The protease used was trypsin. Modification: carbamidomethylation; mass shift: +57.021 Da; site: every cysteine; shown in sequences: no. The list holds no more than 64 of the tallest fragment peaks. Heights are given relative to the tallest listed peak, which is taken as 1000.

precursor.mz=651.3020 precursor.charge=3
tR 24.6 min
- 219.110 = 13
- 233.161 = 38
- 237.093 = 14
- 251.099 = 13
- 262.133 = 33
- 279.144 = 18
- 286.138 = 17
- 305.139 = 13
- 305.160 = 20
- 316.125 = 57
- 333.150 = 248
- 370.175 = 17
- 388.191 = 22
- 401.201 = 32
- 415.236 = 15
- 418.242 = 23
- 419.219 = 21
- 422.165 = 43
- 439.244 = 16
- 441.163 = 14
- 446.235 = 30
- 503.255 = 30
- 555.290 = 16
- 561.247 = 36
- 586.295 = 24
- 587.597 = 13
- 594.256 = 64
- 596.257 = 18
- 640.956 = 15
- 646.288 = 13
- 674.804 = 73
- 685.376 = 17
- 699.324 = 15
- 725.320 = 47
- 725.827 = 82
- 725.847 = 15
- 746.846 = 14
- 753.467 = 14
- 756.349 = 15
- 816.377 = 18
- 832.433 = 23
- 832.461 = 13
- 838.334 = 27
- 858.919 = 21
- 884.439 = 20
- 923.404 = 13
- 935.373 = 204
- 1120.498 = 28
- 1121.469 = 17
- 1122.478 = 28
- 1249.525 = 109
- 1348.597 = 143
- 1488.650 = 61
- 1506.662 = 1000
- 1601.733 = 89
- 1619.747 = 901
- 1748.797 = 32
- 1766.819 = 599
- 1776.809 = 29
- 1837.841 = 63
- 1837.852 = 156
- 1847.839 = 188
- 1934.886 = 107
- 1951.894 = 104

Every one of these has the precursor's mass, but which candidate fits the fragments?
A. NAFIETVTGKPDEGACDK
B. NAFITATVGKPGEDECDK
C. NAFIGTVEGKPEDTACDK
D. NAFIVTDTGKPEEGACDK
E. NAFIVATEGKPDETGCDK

C, that is, NAFIGTVEGKPEDTACDK. How many b and y ions match? 7 for A, 7 for B, 17 for C, 7 for D and 7 for E.

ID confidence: 99%
Labelled peaks: y14 1506.662 | y15 1619.747 | y16 1766.819 | b3 333.150 | y8 935.373 | y17 1837.852 | y12 1348.597 | y11 1249.525 | precursor 1951.894 | y15-H2O 1601.733 | y13 2+ iso1 725.827 | y12 2+ 674.804 | y5 594.256 | y14-H2O 1488.650 | b3-NH3 316.125 | y13 2+ 725.320 | y3 422.165 | y2 262.133 | y16-H2O 1748.797 | b4 446.235 | b5 503.255 | y10 1120.498 | y7 838.334 | b6-H2O 586.295 | b8 832.433 | a4 418.242 | a3 305.160 | b7-H2O 685.376 | int. VEG 286.138 | int. AF 219.110